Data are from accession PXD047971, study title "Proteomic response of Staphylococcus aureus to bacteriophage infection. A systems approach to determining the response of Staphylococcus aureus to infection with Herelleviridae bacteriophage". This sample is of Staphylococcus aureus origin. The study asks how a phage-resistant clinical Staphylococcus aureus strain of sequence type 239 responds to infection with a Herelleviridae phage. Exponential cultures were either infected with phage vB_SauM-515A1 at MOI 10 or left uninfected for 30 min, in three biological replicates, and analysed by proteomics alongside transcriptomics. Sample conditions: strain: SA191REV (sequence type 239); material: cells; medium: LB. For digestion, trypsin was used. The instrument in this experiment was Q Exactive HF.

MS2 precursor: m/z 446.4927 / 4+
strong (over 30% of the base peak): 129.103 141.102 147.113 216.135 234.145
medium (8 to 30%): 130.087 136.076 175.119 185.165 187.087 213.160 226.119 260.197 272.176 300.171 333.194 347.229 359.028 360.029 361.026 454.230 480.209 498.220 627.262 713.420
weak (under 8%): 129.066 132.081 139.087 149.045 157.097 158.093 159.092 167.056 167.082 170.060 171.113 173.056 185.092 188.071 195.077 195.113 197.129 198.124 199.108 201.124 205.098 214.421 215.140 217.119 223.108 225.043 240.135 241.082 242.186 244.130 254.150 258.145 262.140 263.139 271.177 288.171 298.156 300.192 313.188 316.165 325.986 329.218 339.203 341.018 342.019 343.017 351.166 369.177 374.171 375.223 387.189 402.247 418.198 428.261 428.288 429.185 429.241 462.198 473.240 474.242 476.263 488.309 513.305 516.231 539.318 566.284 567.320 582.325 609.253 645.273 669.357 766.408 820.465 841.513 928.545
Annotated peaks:
  147.113 y1 +K
  260.197 y2 +I
  375.223 y3 +D
  488.309 y4 +I
  713.420 y6 +PQ
  841.513 y7 +K
  928.545 y8 +S
  513.305 y9²⁺ +P
  387.189 b3 +EEK
  516.231 b4 +E
  645.273 b5 +E
  129.103 y1-H2O
  130.087 y1-NH3
  242.186 y2-H2O
  300.171 y5-NH3²⁺
  241.082 b2-H2O
  369.177 b3-H2O
  185.092 b3-H2O²⁺
  498.220 b4-H2O
  627.262 b5-H2O
  313.188 int PSK
  339.203 int PQI
  454.230 int PQID
Likeliest peptide: EEKEEIPSKPQIDIK
Confidence in the match: 0.98
Elemental formula: C78H131N19O28
Calculated mass: 1781.9411 Da
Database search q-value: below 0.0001
Taxon: Staphylococcus aureus
Order not shown by the fragments: E1-K3, P10-Q11